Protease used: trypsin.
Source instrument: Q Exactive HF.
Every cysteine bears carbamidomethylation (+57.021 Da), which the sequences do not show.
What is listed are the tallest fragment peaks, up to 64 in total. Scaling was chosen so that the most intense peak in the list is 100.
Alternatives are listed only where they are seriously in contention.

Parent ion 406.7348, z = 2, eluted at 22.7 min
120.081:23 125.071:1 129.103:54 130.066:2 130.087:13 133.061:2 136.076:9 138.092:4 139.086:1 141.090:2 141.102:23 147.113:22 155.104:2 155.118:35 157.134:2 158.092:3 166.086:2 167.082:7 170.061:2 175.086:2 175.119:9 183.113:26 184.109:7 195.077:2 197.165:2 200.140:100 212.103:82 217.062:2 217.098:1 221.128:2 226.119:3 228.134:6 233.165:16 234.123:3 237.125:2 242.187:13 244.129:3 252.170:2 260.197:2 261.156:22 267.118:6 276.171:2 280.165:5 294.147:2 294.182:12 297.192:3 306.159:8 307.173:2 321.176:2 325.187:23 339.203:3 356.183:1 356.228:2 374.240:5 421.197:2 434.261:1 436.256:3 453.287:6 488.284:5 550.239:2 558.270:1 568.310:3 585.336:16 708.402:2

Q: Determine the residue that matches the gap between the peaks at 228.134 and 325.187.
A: Between the peaks lies a gap of 97.053, matching proline (P), for which the residue mass is 97.053.

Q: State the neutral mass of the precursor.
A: 811.455 Da, the result of (m/z minus 1.00728) times 2.

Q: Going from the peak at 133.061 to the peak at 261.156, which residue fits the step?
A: The gap comes to 128.095. The residue that fits is lysine (K), residue mass 128.095.

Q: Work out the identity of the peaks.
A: 200.140 is a2+ | 325.187 is b3+ | 261.156 is y2+ | 585.336 is y5+ | 228.134 is b2+ | 374.240 is y3+ | 488.284 is y4+ | 297.192 is a3+ | 568.310 is y5-NH3+ | 244.129 is y2-NH3+ | 133.061 is y1+ | 356.228 is y3-H2O+ | 307.173 is b3-H2O+

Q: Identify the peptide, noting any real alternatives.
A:
* NIPNIKN (confidence 95%)

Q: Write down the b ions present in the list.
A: b2 and b3.

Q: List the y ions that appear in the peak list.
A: y1, y2, y3, y4 and y5.

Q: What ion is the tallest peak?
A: m/z 200.140 is a2+: the first 2 residues (NI), charge 1+, minus CO.

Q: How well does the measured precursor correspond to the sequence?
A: Calculated m/z: 406.7349; error: -0.2 ppm.